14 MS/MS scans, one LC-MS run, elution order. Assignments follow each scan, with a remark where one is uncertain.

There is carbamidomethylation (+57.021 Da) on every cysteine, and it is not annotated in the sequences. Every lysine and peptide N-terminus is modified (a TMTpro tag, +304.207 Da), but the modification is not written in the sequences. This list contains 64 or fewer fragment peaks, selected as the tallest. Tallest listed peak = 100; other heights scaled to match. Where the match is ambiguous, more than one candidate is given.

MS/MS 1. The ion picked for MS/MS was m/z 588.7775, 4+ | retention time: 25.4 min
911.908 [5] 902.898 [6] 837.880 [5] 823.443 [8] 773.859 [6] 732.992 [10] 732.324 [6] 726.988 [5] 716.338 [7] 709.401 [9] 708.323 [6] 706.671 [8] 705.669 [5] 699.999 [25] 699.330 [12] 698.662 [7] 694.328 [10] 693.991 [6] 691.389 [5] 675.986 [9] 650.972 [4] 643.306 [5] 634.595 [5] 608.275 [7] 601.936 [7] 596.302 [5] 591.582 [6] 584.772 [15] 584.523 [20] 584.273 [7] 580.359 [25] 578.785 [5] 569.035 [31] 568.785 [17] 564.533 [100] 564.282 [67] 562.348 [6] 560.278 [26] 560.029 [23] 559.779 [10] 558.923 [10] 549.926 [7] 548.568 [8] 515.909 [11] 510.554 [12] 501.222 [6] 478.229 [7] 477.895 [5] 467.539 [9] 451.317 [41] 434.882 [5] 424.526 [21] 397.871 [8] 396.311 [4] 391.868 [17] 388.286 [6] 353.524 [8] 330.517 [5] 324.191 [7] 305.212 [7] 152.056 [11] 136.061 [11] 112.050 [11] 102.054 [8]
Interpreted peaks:
451.317 y1+
580.359 y2+
709.401 y3+
823.443 y4+
324.191 b3++
330.517 b6+++
424.526 b8+++
467.539 b9+++
510.554 b10+++
548.568 b11+++
591.582 b12+++
634.595 b13+++
562.348 y2-H2O+
691.389 y3-H2O+
716.338 b10-H3PO4++
837.880 b12-H3PO4++
564.282 prec-H3PO4++++
584.273 prec-H2O++++
584.523 prec-NH3++++
102.054 immonium E
305.212 whole tag
564.533 prec-H3PO4++++ M+1
584.772 prec-NH3++++ M+1
Shortlist:
1) RGEGERS[Phospho]DEENEEK [low, 55%]

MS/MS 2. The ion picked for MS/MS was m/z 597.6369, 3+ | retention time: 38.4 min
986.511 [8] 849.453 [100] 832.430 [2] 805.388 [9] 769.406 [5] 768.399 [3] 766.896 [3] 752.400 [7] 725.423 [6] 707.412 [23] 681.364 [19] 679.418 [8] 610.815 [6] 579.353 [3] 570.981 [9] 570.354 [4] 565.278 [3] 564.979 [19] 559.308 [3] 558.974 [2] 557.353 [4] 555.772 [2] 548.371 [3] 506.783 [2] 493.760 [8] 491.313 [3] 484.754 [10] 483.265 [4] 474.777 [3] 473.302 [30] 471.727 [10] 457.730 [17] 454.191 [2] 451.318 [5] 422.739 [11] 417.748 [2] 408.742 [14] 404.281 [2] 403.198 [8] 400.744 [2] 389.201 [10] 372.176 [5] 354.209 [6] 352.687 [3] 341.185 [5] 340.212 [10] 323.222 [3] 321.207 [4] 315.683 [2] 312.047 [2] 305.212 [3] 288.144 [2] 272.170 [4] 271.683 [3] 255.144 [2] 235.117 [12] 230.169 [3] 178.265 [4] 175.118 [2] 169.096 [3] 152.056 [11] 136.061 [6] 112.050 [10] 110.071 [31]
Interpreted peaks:
175.118 y1+
272.170 y2+
483.265 y4+
681.364 y6+
341.185 y6++
752.400 y7+
849.453 y8+
986.511 y9+
493.760 y9++
610.815 y11++
404.281 b1+
805.388 b4+
403.198 b4++
471.727 b5++
555.772 b7++
255.144 y2-NH3+
832.430 y8-NH3+
484.754 y9-H2O++
473.302 b2-H3PO4+
570.354 b3-H3PO4+
707.412 b4-H3PO4+
354.209 b4-H3PO4++
422.739 b5-H3PO4++
506.783 b7-H3PO4++
564.979 prec-H3PO4+++
169.096 int PA
235.117 int PH
372.176 int PHH
110.071 immonium H
305.212 whole tag
Shortlist:
1) VS[Phospho]PHHPAPTPNPR [high, 99%]
Matched intensity: 67% | Bond coverage: 9 of 12

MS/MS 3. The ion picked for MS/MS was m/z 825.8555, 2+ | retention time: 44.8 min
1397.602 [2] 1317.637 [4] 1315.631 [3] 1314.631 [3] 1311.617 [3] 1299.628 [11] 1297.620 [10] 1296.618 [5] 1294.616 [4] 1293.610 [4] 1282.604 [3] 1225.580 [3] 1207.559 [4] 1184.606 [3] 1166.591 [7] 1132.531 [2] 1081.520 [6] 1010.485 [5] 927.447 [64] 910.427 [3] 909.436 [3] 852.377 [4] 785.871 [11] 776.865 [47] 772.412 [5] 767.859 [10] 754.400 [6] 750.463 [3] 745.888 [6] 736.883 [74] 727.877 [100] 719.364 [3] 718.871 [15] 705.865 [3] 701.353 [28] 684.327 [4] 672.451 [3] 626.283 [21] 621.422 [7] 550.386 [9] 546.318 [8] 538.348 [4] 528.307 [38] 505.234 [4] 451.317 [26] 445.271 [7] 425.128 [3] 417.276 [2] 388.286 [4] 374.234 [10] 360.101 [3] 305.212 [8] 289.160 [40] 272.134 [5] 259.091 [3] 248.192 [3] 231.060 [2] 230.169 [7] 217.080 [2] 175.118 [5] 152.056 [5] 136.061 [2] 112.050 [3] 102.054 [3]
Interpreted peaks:
175.118 y1+
289.160 y2+
505.234 y4+
701.353 y6+
927.447 y8+
272.134 y2-NH3+
684.327 y6-NH3+
909.436 y8-H2O+
910.427 y8-NH3+
1010.485 y9-H3PO4+
1081.520 y10-H3PO4+
445.271 b2-H3PO4+
626.283 b3-H3PO4+
852.377 b5-H3PO4+
776.865 prec-H3PO4++
102.054 immonium E
305.212 whole tag
Shortlist:
1) S[Phospho]AT[Phospho]PEPVTDNR [high, 99%]
Matched intensity: 36% | Bond coverage: 5 of 10

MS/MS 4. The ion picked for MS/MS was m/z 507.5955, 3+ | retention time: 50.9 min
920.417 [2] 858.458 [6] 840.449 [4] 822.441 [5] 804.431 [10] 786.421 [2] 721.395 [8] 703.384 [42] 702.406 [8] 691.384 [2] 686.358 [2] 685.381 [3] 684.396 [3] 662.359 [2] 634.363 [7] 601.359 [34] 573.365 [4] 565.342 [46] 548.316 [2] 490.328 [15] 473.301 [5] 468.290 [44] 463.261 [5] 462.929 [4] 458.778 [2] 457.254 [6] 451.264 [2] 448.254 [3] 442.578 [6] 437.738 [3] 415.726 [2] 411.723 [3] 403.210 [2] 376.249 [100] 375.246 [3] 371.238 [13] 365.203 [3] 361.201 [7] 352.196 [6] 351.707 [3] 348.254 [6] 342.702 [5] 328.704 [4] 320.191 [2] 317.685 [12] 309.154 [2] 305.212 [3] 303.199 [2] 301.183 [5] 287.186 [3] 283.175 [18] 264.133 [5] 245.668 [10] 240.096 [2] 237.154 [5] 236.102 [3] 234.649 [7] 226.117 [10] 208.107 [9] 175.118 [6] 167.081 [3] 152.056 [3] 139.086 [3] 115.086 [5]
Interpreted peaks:
175.118 y1+
371.238 y3+
468.290 y4+
234.649 y4++
565.342 y5+
283.175 y5++
920.417 y8+
376.249 b1+
473.301 b2+
601.359 b3+
702.406 b4+
451.264 y4-NH3+
548.316 y5-NH3+
634.363 y6-H3PO4+
317.685 y6-H3PO4++
721.395 y7-H3PO4+
361.201 y7-H3PO4++
822.441 y8-H3PO4+
411.723 y8-H3PO4++
684.396 b4-H2O+
685.381 b4-NH3+
858.458 b6-H3PO4+
348.254 a1+
573.365 a3+
226.117 int PQ
305.212 whole tag
Shortlist:
1) APQTSS[Phospho]PPPVR [high, 99%]
Matched intensity: 65% | Bond coverage: 8 of 10

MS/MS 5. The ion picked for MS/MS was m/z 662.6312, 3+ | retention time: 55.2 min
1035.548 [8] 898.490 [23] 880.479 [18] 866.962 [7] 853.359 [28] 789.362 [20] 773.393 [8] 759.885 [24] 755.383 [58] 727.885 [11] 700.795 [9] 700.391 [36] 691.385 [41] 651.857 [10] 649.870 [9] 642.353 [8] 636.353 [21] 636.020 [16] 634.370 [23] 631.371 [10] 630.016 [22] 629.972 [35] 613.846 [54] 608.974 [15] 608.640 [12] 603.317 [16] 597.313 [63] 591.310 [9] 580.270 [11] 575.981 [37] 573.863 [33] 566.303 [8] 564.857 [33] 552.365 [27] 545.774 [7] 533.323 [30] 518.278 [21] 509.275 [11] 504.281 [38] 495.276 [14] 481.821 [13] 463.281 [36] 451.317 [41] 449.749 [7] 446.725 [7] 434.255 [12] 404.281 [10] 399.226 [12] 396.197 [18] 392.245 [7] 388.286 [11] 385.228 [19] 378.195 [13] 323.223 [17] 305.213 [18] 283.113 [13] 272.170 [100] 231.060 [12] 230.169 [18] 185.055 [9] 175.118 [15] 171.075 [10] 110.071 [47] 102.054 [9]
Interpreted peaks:
175.118 y1+
272.170 y2+
853.359 y7+
392.245 b1+
463.281 b2+
631.371 b4+
755.383 y7-H3PO4+
789.362 y7-CH4SO+
378.195 y7-H3PO4++
446.725 y8-H3PO4++
545.774 y10-H3PO4++
700.391 b5-H3PO4+
898.490 b7-H3PO4+
1035.548 b8-H3PO4+
518.278 b8-H3PO4++
651.857 b11-H3PO4++
629.972 prec-H3PO4+++
110.071 immonium H
305.213 whole tag
Shortlist:
1) SAPAS[Phospho]PTHPGLM[Oxidation]S[Phospho]PR [high, 99%]
Matched intensity: 37% | Bond coverage: 6 of 14

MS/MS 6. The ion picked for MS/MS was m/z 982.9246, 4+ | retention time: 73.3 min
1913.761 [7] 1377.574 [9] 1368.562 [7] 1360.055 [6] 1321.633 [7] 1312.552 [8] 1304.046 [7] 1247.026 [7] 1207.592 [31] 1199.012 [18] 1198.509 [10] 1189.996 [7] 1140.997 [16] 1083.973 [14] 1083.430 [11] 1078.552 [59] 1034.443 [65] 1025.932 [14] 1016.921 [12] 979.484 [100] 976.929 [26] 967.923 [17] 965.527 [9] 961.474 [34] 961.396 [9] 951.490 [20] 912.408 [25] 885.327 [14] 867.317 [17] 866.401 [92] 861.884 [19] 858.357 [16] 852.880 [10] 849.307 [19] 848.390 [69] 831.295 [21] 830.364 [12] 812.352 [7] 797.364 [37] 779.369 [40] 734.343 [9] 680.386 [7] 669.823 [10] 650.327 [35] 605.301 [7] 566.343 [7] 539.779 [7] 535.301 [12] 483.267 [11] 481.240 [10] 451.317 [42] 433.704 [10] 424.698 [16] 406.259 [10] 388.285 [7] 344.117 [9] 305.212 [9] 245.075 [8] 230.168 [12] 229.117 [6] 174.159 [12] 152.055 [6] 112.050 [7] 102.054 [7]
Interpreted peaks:
451.317 y1+
566.343 y2+
680.386 y3+
965.527 y5+
483.267 y5++
605.301 y7++
669.823 y8++
734.343 y9++
961.396 y13++
1083.430 y15++
1189.996 y17++
406.259 b1+
535.301 b2+
650.327 b3+
779.369 b4+
866.401 b5+
979.484 b6+
1078.552 b7+
1207.592 b8+
1321.633 b9+
797.364 y11-H3PO4++
861.884 y12-H3PO4++
912.408 y13-H3PO4++
976.929 y14-H3PO4++
1016.921 y14-H2O++
1034.443 y15-H3PO4++
1083.973 y16-H3PO4++
1140.997 y17-H3PO4++
1198.509 y18-H3PO4++
1312.552 y20-H3PO4++
848.390 b5-H2O+
961.474 b6-H2O+
951.490 a6+
229.117 int VE
245.075 int ED
344.117 int NND
102.054 immonium E
305.212 whole tag
1199.012 y18-H3PO4++ M+1
Shortlist:
1) TEDESLVENNDNVDETEGS[Phospho]EEEDRENDK [high, 98%]
Matched intensity: 77% | Bond coverage: 19 of 27

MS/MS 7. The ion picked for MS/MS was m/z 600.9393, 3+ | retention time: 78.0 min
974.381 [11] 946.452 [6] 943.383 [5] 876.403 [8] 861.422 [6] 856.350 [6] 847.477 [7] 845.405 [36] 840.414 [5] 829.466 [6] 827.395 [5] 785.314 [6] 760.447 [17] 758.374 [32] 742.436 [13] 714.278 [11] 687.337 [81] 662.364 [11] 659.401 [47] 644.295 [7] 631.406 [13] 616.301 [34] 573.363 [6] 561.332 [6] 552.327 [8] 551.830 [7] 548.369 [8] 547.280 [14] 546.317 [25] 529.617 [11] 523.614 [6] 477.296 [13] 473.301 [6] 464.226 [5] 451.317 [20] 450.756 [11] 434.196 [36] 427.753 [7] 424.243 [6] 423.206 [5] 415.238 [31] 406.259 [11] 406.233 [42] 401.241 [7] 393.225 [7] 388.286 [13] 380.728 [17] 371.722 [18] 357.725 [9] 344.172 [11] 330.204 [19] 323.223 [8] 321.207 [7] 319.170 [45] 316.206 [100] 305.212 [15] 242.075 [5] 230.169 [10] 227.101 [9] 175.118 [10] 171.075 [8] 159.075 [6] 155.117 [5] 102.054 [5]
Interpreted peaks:
175.118 y1+
319.170 y3+
434.196 y4+
547.280 y5+
714.278 y6+
785.314 y7+
856.350 y8+
943.383 y9+
406.259 b1+
477.296 b2+
644.295 b3+
687.337 y7-H3PO4+
344.172 y7-H3PO4++
758.374 y8-H3PO4+
845.405 y9-H3PO4+
423.206 y9-H3PO4++
946.452 y10-H3PO4+
546.317 b3-H3PO4+
659.401 b4-H3PO4+
760.447 b5-H3PO4+
840.414 b5-H2O+
847.477 b6-H3PO4+
616.301 a3+
159.075 int SA
305.212 whole tag
Shortlist:
1) TAS[Phospho]LTSAAS[Phospho]IDGSR [high, 99%]
Matched intensity: 50% | Bond coverage: 11 of 13

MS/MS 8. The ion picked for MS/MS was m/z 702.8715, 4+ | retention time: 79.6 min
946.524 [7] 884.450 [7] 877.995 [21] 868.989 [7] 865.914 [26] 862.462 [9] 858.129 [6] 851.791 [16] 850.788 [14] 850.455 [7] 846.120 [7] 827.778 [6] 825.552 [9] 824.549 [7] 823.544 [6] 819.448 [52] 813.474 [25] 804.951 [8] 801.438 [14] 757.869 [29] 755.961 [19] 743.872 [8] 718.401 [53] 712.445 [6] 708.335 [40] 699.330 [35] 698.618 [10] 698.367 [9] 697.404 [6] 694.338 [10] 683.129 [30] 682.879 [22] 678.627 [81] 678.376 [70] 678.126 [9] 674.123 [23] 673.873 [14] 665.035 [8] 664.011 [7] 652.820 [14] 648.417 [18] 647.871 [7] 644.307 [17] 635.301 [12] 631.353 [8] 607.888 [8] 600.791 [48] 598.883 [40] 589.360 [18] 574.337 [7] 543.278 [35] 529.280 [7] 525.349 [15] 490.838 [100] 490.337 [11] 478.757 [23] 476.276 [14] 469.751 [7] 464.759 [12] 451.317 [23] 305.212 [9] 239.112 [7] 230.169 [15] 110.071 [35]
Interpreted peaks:
451.317 y1+
490.838 y3++
574.337 y4++
647.871 y5++
697.404 y6++
804.951 y8++
862.462 y9++
664.011 y11+++
476.276 b2+
589.360 b3+
718.401 b4+
819.448 b5+
478.757 b6++
543.278 b7++
600.791 b8++
644.307 b9++
708.335 b10++
757.869 b11++
525.349 y4-H3PO4++
598.883 y5-H3PO4++
648.417 y6-H3PO4++
712.445 y7-H3PO4++
755.961 y8-H3PO4++
813.474 y9-H3PO4++
877.995 y10-H3PO4++
946.524 y11-H3PO4++
801.438 b5-H2O+
469.751 b6-H2O++
635.301 b9-H2O++
699.330 b10-H2O++
865.914 b13-H3PO4++
678.376 prec-H3PO4++++
698.367 prec-H2O++++
698.618 prec-NH3++++
239.112 int TH
110.071 immonium H
305.212 whole tag
678.627 prec-H3PO4++++ M+1
Shortlist:
1) GNLETHEDSQVFS[Phospho]PKK [high, 99%]
Matched intensity: 77% | Bond coverage: 13 of 15

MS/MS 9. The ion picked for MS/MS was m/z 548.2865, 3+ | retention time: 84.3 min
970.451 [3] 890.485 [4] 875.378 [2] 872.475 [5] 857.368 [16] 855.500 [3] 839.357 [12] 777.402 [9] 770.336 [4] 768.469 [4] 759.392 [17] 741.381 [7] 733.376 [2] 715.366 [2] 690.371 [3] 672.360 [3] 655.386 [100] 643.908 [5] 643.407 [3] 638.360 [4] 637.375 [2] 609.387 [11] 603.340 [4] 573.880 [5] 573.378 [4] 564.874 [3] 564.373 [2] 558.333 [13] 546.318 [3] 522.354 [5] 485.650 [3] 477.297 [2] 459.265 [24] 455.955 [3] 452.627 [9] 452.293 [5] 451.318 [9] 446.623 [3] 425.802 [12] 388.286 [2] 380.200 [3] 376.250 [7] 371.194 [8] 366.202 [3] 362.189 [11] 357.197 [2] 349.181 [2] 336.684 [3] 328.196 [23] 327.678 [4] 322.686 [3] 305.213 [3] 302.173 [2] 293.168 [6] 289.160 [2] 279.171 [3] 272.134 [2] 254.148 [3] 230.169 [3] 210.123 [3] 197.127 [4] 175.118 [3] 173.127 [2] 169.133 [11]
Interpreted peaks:
175.118 y1+
289.160 y2+
459.265 y4+
558.333 y5+
655.386 y6+
328.196 y6++
768.469 y7+
855.500 y8+
376.250 b1+
477.297 b2+
875.378 b6+
272.134 y2-NH3+
638.360 y6-NH3+
546.318 b3-H3PO4+
603.340 b4-H3PO4+
690.371 b5-H3PO4+
770.336 b5-H2O+
777.402 b6-H3PO4+
857.368 b6-H2O+
890.485 b7-H3PO4+
970.451 b7-H2O+
169.133 int PV-CO
197.127 int PV
254.148 int PVG
305.213 whole tag
Shortlist:
1) ATS[Phospho]GSSLPVGINR [fairly high, 95%]
Matched intensity: 57% | Bond coverage: 9 of 12

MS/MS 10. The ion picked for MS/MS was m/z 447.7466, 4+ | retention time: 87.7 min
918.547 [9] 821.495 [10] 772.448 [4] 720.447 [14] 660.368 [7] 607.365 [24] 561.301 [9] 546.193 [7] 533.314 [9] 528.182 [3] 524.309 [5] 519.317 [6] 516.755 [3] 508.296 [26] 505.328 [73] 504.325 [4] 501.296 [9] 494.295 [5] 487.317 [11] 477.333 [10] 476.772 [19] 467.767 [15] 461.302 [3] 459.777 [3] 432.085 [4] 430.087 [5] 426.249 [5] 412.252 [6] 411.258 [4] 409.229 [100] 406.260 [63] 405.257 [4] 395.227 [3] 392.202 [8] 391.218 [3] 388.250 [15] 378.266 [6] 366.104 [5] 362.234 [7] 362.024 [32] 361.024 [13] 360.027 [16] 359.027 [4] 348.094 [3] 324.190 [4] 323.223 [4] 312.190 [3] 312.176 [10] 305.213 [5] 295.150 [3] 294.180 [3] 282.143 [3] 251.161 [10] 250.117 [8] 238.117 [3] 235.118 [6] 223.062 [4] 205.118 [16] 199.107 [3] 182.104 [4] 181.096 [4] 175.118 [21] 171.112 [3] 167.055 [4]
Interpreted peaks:
175.118 y1+
312.176 y2+
409.229 y3+
205.118 y3++
508.296 y4+
607.365 y5+
720.447 y6+
821.495 y7+
918.547 y8+
459.777 y8++
406.260 b1+
505.328 b2+
295.150 y2-NH3+
391.218 y3-H2O+
392.202 y3-NH3+
501.296 y9-H3PO4++
487.317 b2-H2O+
772.448 b5-H3PO4+
378.266 a1+
477.333 a2+
171.112 int PT-CO
181.096 int PT-H2O
199.107 int PT
235.118 int PH
294.180 int PTL-H2O
312.190 int PTL
348.094 int PST[Phospho]-H2O
366.104 int PST[Phospho]
411.258 int PTLV
305.213 whole tag
Shortlist:
1) TVPST[Phospho]PTLVVPHR [fairly high, 90%]
2) TVPS[Phospho]TPTLVVPHR [very low, 5%]
The peaks do not settle the modification site.
Matched intensity: 65% | Bond coverage: 10 of 12

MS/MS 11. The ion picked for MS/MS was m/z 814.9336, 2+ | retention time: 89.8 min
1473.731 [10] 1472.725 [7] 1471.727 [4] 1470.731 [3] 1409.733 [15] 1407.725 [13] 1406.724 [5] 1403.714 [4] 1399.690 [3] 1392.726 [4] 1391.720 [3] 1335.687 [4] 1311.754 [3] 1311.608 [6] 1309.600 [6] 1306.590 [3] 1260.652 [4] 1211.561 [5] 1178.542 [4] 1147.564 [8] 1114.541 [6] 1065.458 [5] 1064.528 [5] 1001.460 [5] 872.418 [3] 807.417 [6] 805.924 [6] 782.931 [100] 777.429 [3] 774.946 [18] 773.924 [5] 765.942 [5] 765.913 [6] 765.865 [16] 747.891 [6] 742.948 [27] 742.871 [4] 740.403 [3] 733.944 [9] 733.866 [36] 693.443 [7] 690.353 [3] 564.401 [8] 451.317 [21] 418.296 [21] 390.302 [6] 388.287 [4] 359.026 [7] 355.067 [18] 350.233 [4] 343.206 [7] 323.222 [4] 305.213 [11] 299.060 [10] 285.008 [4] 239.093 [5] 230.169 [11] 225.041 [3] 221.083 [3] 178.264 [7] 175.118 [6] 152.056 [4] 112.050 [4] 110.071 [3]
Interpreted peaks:
451.317 y1+
564.401 y2+
693.443 y3+
1064.528 y5+
1211.561 y6+
418.296 b1+
1065.458 b5+
1178.542 b6+
1147.564 y6-CH4SO+
872.418 b4-CH4SO+
1001.460 b5-CH4SO+
1114.541 b6-CH4SO+
390.302 a1+
765.942 prec-H3PO4++
782.931 prec-CH4SO++
805.924 prec-H2O++
305.213 whole tag
Shortlist:
1) LM[Oxidation]Y[Phospho]QELK [high, 99%]
Matched intensity: 40% | Bond coverage: 5 of 6

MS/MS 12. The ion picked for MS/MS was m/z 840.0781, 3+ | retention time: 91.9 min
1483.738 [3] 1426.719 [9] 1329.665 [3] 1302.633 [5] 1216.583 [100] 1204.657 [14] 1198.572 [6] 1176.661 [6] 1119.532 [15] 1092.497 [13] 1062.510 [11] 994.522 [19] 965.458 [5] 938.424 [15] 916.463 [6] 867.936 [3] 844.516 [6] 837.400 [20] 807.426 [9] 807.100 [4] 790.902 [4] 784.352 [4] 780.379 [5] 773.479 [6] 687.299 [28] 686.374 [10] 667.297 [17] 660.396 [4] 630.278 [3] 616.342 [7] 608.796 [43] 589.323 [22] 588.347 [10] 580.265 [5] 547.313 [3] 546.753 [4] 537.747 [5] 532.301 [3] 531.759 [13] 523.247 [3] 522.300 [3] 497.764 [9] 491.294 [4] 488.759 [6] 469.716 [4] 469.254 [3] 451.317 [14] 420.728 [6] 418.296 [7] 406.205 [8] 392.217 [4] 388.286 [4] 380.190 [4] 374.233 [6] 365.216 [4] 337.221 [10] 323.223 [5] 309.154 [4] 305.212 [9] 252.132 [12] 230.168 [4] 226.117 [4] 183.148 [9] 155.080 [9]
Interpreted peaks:
406.205 y4+
580.265 y6+
667.297 y7+
780.379 y8+
837.400 y9+
965.458 y10+
1062.510 y11+
531.759 y11++
1119.532 y12+
1216.583 y13+
608.796 y13++
1329.665 y14+
1426.719 y15+
1483.738 y16+
790.902 y17++
867.936 y19++
916.463 y20++
630.278 b3+
687.299 b4+
784.352 b5+
938.424 b7+
1092.497 b9+
1302.633 b11+
523.247 y11-NH3++
1198.572 y13-H2O+
532.301 b3-H3PO4+
589.323 b4-H3PO4+
686.374 b5-H3PO4+
994.522 b9-H3PO4+
1204.657 b11-H3PO4+
155.080 int GP
226.117 int PQ
252.132 int GPP
309.154 int GGPP
365.216 int PGPL
380.190 int PGPQ
305.212 whole tag
Shortlist:
1) S[Phospho]TGGPPGPGPLPGPQGLSSSSGSR [fairly high, 90%]
2) ST[Phospho]GGPPGPGPLPGPQGLSSSSGSR [very low, 5%]
The peaks do not settle the modification site.
Matched intensity: 74% | Bond coverage: 16 of 23

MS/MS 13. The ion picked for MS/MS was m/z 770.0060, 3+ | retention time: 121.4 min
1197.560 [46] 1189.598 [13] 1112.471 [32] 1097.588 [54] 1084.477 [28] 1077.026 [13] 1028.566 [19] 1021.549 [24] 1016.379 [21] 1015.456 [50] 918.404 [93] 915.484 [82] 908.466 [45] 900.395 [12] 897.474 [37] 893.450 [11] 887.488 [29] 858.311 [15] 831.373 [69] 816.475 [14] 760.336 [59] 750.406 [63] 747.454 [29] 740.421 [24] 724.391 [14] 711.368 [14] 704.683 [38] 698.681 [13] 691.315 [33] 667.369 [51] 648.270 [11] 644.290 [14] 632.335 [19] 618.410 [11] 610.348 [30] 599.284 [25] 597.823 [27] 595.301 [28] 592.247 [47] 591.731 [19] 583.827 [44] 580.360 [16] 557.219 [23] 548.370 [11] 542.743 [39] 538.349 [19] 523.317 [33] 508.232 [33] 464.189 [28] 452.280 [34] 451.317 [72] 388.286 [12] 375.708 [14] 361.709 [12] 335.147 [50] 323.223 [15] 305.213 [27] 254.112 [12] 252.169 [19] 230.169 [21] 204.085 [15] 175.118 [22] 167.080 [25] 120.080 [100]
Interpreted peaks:
175.118 y1+
335.147 y2+
464.189 y3+
592.247 y4+
691.315 y5+
858.311 y6+
1016.379 y8+
557.219 y9++
452.280 b1+
523.317 b2+
610.348 b3+
667.369 b4+
915.484 b6+
1028.566 b7+
760.336 y6-H3PO4+
831.373 y7-H3PO4+
918.404 y8-H3PO4+
1015.456 y9-H3PO4+
508.232 y9-H3PO4++
591.731 y10-H3PO4++
648.270 y11-H3PO4++
750.406 b5-H2O+
897.474 b6-H2O+
1097.588 b8-H3PO4+
887.488 a6+
120.080 immonium F
305.213 whole tag
Shortlist:
1) FASGTFLS[Phospho]PSAS[Phospho]VQECR [high, 99%]
Matched intensity: 57% | Bond coverage: 14 of 16

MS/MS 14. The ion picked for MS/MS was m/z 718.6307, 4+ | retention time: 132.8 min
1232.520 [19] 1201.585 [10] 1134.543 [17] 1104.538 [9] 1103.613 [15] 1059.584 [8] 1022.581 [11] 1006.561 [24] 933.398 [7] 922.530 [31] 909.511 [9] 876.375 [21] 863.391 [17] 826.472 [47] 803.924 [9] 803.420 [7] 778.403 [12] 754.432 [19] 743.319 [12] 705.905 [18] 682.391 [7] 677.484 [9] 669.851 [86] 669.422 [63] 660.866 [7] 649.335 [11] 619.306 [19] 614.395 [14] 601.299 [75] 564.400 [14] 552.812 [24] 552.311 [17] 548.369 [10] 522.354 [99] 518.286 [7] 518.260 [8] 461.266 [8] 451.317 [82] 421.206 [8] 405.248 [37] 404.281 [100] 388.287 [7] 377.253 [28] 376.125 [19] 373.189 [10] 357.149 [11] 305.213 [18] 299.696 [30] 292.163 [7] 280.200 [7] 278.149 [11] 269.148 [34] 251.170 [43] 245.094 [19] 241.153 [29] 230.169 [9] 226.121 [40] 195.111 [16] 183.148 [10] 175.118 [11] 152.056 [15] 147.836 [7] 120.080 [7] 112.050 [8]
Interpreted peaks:
175.118 y1+
614.395 y5+
826.472 y7+
1104.538 y9+
1201.585 y10+
601.299 y10++
803.420 y14++
404.281 b1+
1022.581 b7+
909.511 y8-H3PO4+
1006.561 y9-H3PO4+
1103.613 y10-H3PO4+
552.311 y10-H3PO4++
705.905 y13-H3PO4++
754.432 y14-H3PO4++
292.163 int PPP
376.125 int PPT[Phospho]
405.248 int PPPL
421.206 int PPPE
518.260 int PPPPE
619.306 int PPPPET
649.335 int PM[Oxidation]PPPL
305.213 whole tag
803.924 y14++ M+1
Shortlist:
1) VPPPPETPM[Oxidation]PPPLPPT[Phospho]PDQVIVR [fairly high, 90%]
Matched intensity: 37% | Bond coverage: 8 of 22

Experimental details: Experimental condition: fraction: 1. Enzyme: trypsin. Fragmentation used: HCD.